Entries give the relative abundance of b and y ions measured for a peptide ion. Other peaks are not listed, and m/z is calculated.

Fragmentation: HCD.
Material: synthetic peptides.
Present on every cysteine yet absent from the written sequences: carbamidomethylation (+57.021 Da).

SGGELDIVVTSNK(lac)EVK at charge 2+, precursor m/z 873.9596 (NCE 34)
145.061 7.1 (b2)
147.113 18.2 (y1)
202.082 24.2 (b3)
246.181 7.0 (y2)
331.125 60.5 (b4)
375.224 8.9 (y3)
444.209 21.2 (b5)
559.236 47.4 (b6)
575.340 11.0 (y4)
672.320 16.6 (b7)
689.383 14.4 (y5)
771.388 7.3 (b8)
776.415 37.1 (y6)
877.463 77.9 (y7)
976.531 100.0 (y8)
1075.599 98.5 (y9)
1172.579 7.1 (b12)
1188.683 28.2 (y10)
1303.710 40.1 (y11)
1416.794 13.7 (y12)

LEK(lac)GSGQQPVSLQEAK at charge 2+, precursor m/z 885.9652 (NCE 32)
147.113 51.1 (y1)
218.150 18.4 (y2)
243.134 26.8 (b2)
443.250 54.8 (b3)
475.251 10.8 (y4)
500.271 25.7 (b4)
500.277 25.7 (y9^2+)
587.304 8.1 (b5)
588.335 9.5 (y5)
636.333 11.1 (y12^2+)
644.325 2.2 (b6)
675.367 71.5 (y6)
764.902 9.8 (y14^2+)
772.384 13.0 (b7)
774.436 21.6 (y7)
871.488 100.0 (y8)
997.495 4.2 (b9)
999.547 29.9 (y9)
1127.605 38.0 (y10)
1184.627 21.3 (y11)
1271.659 7.2 (y12)
1328.680 56.1 (y13)
1424.738 2.6 (b13)

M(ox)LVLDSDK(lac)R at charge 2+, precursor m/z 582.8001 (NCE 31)
175.119 100.0 (y1)
261.127 80.4 (b2)
360.195 50.3 (b3)
375.235 48.3 (y2)
403.206 6.5 (y6^2+)
473.279 5.5 (b4)
490.262 4.1 (y3)
577.294 19.0 (y4)
692.321 45.8 (y5)
805.405 55.1 (y6)
904.473 73.9 (y7)
990.481 0.3 (b8)
1017.557 6.7 (y8)

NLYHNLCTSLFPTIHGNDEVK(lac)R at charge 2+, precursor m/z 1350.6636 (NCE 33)
175.119 23.3 (y1)
228.134 12.8 (b2)
391.198 10.9 (b3)
474.303 10.7 (y3)
528.257 32.4 (b4)
603.346 28.5 (y4)
642.299 27.6 (b5)
742.878 10.9 (y12^2+)
755.383 30.7 (b6)
889.437 34.4 (y7)
1026.496 51.3 (y8)
1114.016 12.4 (b19^2+)
1139.580 11.1 (y9)
1337.681 100.0 (y11)
1484.749 24.6 (y12)
1684.865 12.2 (y14)
1785.913 13.3 (y15)

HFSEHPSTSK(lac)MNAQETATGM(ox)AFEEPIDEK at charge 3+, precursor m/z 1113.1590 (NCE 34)
276.155 39.2 (y2)
285.135 24.5 (b2)
391.182 30.0 (y3)
601.319 100.0 (y5)
605.778 28.0 (b10^2+)
638.268 49.0 (b5)
728.320 29.4 (b12^2+)
730.362 19.9 (y6)
763.838 25.0 (b13^2+)
827.868 12.4 (b14^2+)
859.404 17.1 (y7)
1077.510 16.3 (y9)
1210.549 12.7 (b10)
1382.614 14.6 (y12)

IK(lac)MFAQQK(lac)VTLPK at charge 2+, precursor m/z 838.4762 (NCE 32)
147.113 48.1 (y1)
244.166 57.1 (y2)
314.207 100.0 (b2)
357.250 4.6 (y3)
445.248 42.8 (b3)
458.297 25.7 (y4)
560.297 4.4 (b8^2+)
663.353 6.0 (b5)
681.876 4.9 (y11^2+)
757.482 8.6 (y6)
791.412 1.6 (b6)
885.540 7.2 (y7)
919.471 3.0 (b7)
1013.599 6.4 (y8)
1084.636 25.5 (y9)
1119.587 5.7 (b8)
1218.655 4.6 (b9)
1231.704 34.5 (y10)
1319.703 3.4 (b10)
1362.745 57.2 (y11)

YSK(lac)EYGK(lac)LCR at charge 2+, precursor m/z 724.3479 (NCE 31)
175.119 100.0 (y1)
251.103 58.4 (b2)
335.150 6.5 (y2)
434.721 1.6 (y6^2+)
451.219 97.9 (b3)
580.261 58.9 (b4)
705.371 90.9 (y5)
743.325 2.2 (b5)
868.435 1.3 (y6)
1000.462 1.0 (b7)
1113.546 5.3 (b8)